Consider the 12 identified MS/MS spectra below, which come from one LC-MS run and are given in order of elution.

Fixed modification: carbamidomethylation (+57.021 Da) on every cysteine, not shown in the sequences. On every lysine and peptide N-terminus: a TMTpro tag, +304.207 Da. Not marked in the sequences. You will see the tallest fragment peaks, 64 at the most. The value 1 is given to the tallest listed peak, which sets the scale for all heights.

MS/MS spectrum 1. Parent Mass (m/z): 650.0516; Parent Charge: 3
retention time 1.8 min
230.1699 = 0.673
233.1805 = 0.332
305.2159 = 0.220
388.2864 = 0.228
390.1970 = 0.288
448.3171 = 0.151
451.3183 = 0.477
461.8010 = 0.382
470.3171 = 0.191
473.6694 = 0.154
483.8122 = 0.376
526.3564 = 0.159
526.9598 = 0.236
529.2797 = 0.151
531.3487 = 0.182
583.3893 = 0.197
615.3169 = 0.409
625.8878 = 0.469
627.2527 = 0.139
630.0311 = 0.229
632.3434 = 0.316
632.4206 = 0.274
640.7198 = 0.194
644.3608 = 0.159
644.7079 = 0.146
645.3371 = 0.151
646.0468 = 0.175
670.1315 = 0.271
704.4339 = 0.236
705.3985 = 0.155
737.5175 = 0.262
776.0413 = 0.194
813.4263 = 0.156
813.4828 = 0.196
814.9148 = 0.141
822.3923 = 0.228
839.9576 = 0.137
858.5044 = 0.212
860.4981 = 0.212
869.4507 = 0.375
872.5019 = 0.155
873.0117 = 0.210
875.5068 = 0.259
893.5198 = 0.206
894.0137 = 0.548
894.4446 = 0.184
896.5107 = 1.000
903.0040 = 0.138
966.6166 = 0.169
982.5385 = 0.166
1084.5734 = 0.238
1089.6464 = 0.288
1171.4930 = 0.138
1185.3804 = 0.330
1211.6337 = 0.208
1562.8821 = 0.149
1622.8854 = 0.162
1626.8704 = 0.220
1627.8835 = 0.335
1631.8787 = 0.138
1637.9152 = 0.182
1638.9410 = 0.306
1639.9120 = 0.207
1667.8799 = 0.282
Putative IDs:
#1 KQTIGNSCK (98%)
Modified residues: only the fixed ones
Calculated monoisotopic mass: 1947.1393 Da
Mass error: -3.3 ppm
Order not fixed by the main ion series: Q2-T3, G5-N6, S7-C8
Assigned peaks: 305.22: intact tag, 451.32: y1, 483.81: b3(2+), 531.35: b4-H2O(2+), 625.89: b6(2+), 737.52: b1, 869.45: y5, 966.62: b3, 982.54: y6, 1211.63: y8

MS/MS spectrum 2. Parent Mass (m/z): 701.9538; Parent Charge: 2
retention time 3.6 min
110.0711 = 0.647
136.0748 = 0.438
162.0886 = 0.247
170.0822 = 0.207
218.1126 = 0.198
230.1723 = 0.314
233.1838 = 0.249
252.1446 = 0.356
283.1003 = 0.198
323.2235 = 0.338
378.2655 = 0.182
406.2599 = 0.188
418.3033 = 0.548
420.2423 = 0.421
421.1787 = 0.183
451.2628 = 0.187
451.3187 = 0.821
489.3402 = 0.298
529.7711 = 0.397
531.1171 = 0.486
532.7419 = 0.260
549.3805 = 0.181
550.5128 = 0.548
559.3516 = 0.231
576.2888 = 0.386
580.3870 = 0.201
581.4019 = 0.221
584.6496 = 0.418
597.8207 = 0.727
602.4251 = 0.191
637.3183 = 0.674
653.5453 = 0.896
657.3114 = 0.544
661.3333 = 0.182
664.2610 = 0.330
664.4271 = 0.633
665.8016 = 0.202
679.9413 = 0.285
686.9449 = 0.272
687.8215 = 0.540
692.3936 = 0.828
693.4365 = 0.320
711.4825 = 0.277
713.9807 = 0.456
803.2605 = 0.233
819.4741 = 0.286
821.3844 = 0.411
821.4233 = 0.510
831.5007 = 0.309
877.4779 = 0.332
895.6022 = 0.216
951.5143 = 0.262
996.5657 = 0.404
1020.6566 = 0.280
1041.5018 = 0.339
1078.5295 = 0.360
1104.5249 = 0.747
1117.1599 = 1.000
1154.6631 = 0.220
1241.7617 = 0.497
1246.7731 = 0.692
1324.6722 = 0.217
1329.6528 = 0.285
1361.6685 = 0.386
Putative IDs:
#1 LALHNVK (85%)
Modified residues: only the fixed ones
Calculated monoisotopic mass: 1401.8953 Da
Mass error: -1.6 ppm
Order not fixed by the main ion series: N5-V6
Assigned peaks: 110.07: H immonium, 418.30: b1, 451.32: y1, 489.34: b2, 602.43: b3, 664.43: y3, 693.44: parent-NH3(2+)

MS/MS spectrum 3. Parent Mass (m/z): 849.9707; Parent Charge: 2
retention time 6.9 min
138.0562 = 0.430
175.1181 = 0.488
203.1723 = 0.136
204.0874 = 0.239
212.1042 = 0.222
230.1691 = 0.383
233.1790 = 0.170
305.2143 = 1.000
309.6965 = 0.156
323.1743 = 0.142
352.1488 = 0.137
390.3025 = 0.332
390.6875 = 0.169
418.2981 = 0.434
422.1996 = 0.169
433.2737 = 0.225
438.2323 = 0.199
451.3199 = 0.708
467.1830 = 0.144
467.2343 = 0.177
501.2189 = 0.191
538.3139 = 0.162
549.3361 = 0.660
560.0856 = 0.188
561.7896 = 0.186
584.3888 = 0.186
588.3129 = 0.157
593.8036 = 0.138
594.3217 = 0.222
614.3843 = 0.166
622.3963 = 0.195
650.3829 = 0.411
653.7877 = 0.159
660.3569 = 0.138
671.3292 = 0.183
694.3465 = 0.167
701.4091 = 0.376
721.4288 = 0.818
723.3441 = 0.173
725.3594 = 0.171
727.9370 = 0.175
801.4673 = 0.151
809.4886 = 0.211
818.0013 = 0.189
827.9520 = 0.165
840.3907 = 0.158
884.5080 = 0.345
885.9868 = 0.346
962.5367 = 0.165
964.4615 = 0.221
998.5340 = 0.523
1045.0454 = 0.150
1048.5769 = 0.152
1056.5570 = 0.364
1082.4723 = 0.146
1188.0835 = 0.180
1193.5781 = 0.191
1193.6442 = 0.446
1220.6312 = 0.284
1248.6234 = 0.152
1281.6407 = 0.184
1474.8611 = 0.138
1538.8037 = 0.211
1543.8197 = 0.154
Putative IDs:
#1 LMTAYNSYK (99%)
Modified residues: only the fixed ones
Calculated monoisotopic mass: 1697.9308 Da
Mass error: -2.3 ppm
Order not fixed by the main ion series: Y5-N6
Assigned peaks: 305.21: intact tag, 390.30: a1, 418.30: b1, 451.32: y1, 549.34: b2, 614.38: y2, 622.40: a3, 650.38: b3, 701.41: y3, 721.43: b4, 998.53: b6, 1220.63: a8, 1248.62: b8, 1281.64: y8

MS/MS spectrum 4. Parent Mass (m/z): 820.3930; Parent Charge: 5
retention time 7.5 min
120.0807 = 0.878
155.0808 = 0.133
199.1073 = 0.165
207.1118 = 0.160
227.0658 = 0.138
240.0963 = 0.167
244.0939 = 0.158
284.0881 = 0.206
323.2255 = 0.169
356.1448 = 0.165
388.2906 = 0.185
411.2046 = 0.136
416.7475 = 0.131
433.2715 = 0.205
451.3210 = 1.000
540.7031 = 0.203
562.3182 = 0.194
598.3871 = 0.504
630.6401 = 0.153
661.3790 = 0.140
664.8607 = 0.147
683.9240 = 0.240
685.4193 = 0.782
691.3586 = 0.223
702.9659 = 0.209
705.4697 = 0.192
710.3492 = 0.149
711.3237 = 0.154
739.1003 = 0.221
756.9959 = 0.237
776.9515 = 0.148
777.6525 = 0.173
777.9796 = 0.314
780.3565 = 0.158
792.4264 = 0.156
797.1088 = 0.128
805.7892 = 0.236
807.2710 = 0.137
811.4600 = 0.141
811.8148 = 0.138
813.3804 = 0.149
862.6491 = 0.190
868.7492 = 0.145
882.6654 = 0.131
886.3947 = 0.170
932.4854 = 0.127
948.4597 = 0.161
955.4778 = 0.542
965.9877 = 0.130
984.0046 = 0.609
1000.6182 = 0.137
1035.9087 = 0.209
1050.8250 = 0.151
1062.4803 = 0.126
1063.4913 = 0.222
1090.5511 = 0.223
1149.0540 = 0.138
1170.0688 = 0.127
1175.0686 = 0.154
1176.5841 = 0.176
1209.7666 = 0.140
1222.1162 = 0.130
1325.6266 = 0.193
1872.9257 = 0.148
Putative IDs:
#1 QEEEQDLDGEKGPSSEGPEEEDGEGFSFK (90%)
Modified residues: only the fixed ones
Calculated monoisotopic mass: 4096.9331 Da
Mass error: -1.1 ppm
Order not fixed by the main ion series: E4-Q5, D8-K11, P13-E19, E20-G25
Assigned peaks: 120.08: F immonium, 155.08: GP internal, 244.09: QD internal, 356.14: PEE internal, 416.75: y4(2+), 433.27: b1, 451.32: y1, 562.32: b2, 598.39: y2, 685.42: y3, 691.36: b3, 780.36: y11-H2O(2+), 948.46: b5, 955.48: b11(2+), 984.00: b12(2+), 1050.83: y24(3+), 1063.49: b6, 1175.07: b16-H2O(2+), 1176.58: b7, 1325.63: b19(2+)

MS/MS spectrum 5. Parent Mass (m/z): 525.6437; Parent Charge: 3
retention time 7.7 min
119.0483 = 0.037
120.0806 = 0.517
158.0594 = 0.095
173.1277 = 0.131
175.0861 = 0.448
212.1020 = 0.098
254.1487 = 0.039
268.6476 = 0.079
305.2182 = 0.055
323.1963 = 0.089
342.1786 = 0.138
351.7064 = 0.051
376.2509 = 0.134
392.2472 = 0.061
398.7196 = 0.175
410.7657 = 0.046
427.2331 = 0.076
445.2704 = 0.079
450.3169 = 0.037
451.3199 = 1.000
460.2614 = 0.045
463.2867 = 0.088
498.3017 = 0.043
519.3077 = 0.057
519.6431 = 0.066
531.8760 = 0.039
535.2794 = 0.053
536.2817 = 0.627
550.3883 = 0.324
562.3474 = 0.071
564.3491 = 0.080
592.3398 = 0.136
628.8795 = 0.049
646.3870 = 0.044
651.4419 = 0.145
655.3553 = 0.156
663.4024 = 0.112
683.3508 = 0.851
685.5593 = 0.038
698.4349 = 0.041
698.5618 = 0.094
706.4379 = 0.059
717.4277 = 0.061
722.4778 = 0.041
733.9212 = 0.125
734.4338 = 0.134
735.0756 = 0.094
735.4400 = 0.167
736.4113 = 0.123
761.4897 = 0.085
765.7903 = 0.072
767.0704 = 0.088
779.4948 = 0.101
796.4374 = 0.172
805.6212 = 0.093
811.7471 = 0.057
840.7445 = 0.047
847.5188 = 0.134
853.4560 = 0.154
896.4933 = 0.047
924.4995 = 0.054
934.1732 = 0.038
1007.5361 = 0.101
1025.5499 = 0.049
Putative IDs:
#1 ACFLGATVK (99%)
Modified residues: only the fixed ones
Calculated monoisotopic mass: 1573.9147 Da
Mass error: -3.5 ppm
Order not fixed by the main ion series: none
Assigned peaks: 120.08: F immonium, 376.25: b1, 451.32: y1, 519.64: parent-H2O(3+), 536.28: b2, 550.39: y2, 651.44: y3, 655.36: a3, 683.35: b3, 722.48: y4, 761.49: y5-H2O, 779.49: y5, 796.44: b4, 853.46: b5, 896.49: a6, 924.50: b6, 1007.54: b7-H2O, 1025.55: b7

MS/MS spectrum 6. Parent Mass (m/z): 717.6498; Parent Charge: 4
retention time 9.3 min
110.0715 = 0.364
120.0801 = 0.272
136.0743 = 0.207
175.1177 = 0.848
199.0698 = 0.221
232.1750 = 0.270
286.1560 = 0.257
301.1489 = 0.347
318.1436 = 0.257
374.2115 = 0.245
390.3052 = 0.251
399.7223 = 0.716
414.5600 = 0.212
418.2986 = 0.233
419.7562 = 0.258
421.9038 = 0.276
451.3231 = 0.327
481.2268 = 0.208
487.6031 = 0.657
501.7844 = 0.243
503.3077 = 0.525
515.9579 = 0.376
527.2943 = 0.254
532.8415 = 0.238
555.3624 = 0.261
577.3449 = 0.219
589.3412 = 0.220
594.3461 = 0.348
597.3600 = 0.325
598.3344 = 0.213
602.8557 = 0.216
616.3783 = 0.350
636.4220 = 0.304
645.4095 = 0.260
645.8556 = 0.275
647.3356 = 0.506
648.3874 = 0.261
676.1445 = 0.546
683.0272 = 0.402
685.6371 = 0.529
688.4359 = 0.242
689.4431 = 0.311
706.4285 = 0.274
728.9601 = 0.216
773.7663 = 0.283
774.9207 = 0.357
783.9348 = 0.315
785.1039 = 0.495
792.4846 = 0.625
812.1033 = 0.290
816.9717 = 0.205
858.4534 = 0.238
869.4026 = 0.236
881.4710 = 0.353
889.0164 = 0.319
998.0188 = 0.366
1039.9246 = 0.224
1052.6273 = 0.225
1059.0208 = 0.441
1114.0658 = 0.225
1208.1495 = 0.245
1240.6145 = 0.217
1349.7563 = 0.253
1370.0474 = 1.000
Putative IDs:
#1 LHQDPGQPLYILWNAHTQK (90%)
Modified residues: only the fixed ones
Calculated monoisotopic mass: 2866.5739 Da
Mass error: -1.3 ppm
Order not fixed by the main ion series: Q3-D4, P5-L9, Y10-I11, L12-W13, N14-Q18
Assigned peaks: 110.07: H immonium, 136.07: Y immonium, 390.31: a1, 399.72: b4(2+), 418.30: b1, 451.32: y1, 501.78: y6(2+), 555.36: b2, 645.86: b9(2+), 774.92: b11-H2O(2+), 783.93: b11(2+)

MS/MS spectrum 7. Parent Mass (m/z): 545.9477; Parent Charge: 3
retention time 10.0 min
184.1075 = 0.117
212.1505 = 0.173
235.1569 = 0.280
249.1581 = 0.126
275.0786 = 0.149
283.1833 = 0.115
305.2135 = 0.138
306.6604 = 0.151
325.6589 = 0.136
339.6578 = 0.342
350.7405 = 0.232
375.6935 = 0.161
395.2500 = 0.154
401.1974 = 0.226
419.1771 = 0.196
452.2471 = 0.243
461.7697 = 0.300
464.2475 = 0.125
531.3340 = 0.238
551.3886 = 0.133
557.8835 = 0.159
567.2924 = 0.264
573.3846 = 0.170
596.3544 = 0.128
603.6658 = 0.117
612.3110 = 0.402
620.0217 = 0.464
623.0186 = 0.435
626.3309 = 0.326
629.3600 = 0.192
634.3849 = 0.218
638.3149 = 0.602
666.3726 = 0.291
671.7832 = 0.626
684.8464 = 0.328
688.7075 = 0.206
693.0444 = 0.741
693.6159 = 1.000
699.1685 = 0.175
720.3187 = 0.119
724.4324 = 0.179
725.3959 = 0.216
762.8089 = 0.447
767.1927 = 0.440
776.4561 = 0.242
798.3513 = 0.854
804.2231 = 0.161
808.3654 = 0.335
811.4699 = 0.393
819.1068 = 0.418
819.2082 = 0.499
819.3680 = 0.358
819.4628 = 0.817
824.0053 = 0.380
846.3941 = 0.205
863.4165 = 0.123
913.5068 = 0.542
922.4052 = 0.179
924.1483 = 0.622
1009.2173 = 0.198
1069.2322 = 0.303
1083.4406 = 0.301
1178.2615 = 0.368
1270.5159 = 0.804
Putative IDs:
#1 FCLICNYVSR (90%)
Modified residues: only the fixed ones
Calculated monoisotopic mass: 1634.8234 Da
Mass error: -1.3 ppm
Order not fixed by the main ion series: F1-C2, N6-R10
Assigned peaks: 305.21: intact tag, 612.31: b2, 638.31: y5, 725.40: b3, 798.35: y6

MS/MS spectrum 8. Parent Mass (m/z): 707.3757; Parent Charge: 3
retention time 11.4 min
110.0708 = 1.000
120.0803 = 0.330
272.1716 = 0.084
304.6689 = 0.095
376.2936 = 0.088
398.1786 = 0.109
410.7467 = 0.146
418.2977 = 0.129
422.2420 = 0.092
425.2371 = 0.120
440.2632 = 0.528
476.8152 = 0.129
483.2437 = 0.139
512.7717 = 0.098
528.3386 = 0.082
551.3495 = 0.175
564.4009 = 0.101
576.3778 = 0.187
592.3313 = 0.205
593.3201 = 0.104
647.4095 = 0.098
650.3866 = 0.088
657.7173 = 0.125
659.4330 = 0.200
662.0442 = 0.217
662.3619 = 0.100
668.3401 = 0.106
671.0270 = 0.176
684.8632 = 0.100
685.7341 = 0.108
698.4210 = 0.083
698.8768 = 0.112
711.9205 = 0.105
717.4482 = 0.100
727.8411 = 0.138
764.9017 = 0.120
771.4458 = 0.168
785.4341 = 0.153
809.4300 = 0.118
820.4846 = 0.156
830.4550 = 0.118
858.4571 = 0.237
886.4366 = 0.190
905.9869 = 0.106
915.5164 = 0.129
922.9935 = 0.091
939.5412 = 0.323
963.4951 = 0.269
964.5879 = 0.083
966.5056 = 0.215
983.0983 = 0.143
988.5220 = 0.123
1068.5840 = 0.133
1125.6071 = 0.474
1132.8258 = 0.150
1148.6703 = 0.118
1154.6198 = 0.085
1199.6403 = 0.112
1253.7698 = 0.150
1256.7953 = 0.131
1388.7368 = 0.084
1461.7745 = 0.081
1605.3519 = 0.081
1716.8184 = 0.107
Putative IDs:
#1 VFFCHGELCIIPAPR (99%)
Modified residues: only the fixed ones
Calculated monoisotopic mass: 2119.1032 Da
Mass error: +1.0 ppm
Order not fixed by the main ion series: L8-C9, P12-A13, P14-R15
Assigned peaks: 110.07: H immonium, 120.08: F immonium, 272.17: y2, 376.29: a1, 440.26: y4, 551.35: b2, 698.42: b3, 727.84: b9(2+), 809.43: y7-NH3, 830.46: a4, 858.46: b4, 939.54: y8, 1068.58: y9, 1125.61: y10, 1716.82: y14

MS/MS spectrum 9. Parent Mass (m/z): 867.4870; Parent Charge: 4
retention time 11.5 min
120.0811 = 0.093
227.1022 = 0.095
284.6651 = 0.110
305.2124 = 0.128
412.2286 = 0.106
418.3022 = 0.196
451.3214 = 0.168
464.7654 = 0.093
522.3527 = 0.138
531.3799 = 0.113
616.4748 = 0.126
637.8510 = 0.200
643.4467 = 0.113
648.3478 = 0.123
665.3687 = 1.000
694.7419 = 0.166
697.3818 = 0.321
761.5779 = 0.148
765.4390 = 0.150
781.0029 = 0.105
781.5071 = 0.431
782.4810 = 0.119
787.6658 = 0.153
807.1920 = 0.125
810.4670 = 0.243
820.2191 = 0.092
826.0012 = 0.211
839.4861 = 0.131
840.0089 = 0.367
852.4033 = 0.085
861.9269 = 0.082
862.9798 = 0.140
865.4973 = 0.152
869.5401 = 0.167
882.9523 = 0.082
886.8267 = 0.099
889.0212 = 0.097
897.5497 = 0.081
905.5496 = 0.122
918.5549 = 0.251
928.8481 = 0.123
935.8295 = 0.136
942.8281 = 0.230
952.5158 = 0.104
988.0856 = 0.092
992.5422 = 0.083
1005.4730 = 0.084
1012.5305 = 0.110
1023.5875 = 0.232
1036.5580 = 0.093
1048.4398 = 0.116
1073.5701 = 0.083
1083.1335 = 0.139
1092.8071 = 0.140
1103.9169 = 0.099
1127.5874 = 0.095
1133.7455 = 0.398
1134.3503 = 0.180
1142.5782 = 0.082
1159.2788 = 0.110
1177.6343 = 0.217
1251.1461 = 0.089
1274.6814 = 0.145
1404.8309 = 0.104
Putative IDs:
#1 GSTFLPEPLKPQAAFPPQSSLPPPAQR (90%)
Modified residues: only the fixed ones
Calculated monoisotopic mass: 3465.9270 Da
Mass error: -2.3 ppm
Order not fixed by the main ion series: G1-F4, P6-E7, P8-K10, P11-A13, P17-Q18, S20-L21, P23-R27
Assigned peaks: 120.08: F immonium, 284.67: y5(2+), 305.21: intact tag, 637.85: y12(2+), 643.45: PLK internal, 648.35: y6-NH3, 665.37: y6, 697.38: b4, 810.47: b5, 840.01: b10(2+), 862.98: parent-H2O(4+), 865.50: y8, 869.54: PEPLK internal, 952.52: y9, 988.09: b13(2+), 1023.59: b14(2+), 1036.56: b7, 1177.63: y11, 1274.68: y12

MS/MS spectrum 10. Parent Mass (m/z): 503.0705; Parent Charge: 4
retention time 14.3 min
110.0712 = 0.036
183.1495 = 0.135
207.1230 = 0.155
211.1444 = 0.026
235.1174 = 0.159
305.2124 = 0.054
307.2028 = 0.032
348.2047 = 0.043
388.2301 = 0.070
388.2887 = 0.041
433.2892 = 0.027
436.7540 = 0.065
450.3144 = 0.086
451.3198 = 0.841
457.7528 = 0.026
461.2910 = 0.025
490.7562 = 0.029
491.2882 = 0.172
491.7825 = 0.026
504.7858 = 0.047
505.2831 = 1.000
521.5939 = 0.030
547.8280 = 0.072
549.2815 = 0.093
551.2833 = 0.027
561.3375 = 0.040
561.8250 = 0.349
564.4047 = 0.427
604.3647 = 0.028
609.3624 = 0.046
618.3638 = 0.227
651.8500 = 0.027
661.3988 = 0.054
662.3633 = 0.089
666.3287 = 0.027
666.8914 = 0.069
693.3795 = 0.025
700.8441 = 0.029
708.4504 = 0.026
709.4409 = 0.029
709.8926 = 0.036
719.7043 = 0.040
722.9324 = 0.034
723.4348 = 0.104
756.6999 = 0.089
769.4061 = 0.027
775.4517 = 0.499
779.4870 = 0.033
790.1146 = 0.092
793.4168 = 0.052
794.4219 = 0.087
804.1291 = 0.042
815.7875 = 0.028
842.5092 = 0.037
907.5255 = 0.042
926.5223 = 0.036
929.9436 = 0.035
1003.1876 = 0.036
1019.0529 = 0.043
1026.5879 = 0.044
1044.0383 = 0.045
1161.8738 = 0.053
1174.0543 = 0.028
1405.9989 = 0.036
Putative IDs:
#1 DELLPHILPLLK (99%)
Modified residues: only the fixed ones
Calculated monoisotopic mass: 2008.2582 Da
Mass error: -2.6 ppm
Order not fixed by the main ion series: D1-E2, P5-H6
Assigned peaks: 110.07: H immonium, 183.15: LP-CO internal, 207.12: PH-CO internal, 211.14: LP internal, 235.12: PH internal, 305.21: intact tag, 451.32: y1, 505.28: b6(2+), 549.28: b2, 561.83: b7(2+), 564.40: y2, 609.36: b8-H2O(2+), 618.36: b8(2+), 662.36: b3, 666.89: b9(2+), 723.43: b10(2+), 775.45: b4

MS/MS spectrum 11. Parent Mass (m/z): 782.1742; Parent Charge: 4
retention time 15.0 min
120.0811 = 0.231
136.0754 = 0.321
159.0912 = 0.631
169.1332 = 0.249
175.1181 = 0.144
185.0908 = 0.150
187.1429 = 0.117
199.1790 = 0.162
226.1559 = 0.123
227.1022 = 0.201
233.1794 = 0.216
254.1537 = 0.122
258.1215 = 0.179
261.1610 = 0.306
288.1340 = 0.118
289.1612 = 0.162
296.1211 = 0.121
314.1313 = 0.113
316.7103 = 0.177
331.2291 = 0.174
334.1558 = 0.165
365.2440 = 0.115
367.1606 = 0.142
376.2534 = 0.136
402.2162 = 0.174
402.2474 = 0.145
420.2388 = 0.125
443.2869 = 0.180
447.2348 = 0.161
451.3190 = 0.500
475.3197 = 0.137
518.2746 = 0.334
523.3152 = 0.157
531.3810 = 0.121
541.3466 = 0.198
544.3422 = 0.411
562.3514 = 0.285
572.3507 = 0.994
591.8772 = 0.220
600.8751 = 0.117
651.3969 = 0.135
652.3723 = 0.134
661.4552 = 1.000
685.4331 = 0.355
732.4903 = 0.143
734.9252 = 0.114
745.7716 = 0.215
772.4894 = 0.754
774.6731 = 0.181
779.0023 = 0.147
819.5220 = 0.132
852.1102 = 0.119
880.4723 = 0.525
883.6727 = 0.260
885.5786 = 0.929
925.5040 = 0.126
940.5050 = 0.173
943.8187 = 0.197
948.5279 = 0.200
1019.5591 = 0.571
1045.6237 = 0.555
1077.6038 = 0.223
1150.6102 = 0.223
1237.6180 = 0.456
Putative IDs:
#1 AVSPLLLTTTNSSEGLSMGNYIGLINR (99%)
Modified residues: only the fixed ones
Calculated monoisotopic mass: 3124.6763 Da
Mass error: -2.7 ppm
Order not fixed by the main ion series: P4-L5, L7-L16, G19-Y21, G23-L24
Assigned peaks: 136.08: Y immonium, 175.12: y1, 289.16: y2, 376.25: b1, 402.25: y3, 475.32: b2, 544.34: b3-H2O, 562.35: b3, 572.35: y5, 685.43: y6, 772.49: b5, 885.58: b6, 1019.56: y9, 1150.61: y10, 1237.62: y11

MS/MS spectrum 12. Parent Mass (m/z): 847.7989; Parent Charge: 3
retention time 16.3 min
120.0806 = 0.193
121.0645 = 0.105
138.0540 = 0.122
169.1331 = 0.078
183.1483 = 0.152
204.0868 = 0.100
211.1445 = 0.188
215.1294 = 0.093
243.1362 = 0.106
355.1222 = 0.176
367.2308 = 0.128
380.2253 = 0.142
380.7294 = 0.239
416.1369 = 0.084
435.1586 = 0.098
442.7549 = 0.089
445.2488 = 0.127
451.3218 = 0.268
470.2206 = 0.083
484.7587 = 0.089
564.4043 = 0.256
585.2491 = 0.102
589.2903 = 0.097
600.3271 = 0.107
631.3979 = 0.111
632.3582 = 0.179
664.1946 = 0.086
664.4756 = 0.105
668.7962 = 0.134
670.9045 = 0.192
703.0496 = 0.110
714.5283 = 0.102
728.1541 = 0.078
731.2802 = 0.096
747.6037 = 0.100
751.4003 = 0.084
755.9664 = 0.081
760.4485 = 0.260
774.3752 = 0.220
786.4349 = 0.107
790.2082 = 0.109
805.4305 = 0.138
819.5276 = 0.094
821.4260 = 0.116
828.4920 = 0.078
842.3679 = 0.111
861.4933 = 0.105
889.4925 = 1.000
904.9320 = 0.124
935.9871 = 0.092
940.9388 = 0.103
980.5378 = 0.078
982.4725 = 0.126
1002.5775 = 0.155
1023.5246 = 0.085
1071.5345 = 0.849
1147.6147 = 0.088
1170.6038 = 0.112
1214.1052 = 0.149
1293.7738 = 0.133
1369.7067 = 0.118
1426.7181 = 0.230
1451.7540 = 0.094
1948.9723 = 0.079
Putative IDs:
#1 GGDLIEILGAQVPSLPWCVGR (90%)
Modified residues: only the fixed ones
Calculated monoisotopic mass: 2540.3746 Da
Mass error: +0.1 ppm
Order not fixed by the main ion series: G1-I5, A10-Q11, P13-L15, P16-R21
Assigned peaks: 760.45: b5, 774.38: y6, 861.49: a6, 889.49: b6, 1002.58: b7, 1071.53: y9, 1170.60: y10, 1369.71: y12, 1426.72: y13

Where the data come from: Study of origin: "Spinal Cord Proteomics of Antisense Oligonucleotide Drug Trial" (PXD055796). Sample origin: Homo sapiens. Conditions of this sample: run type: fraction series; material: spinal cord tissue; extract: high-pH reversed-phase peptide fraction; fraction: 28. The protease used was trypsin. Acquisition: HCD on Orbitrap Astral.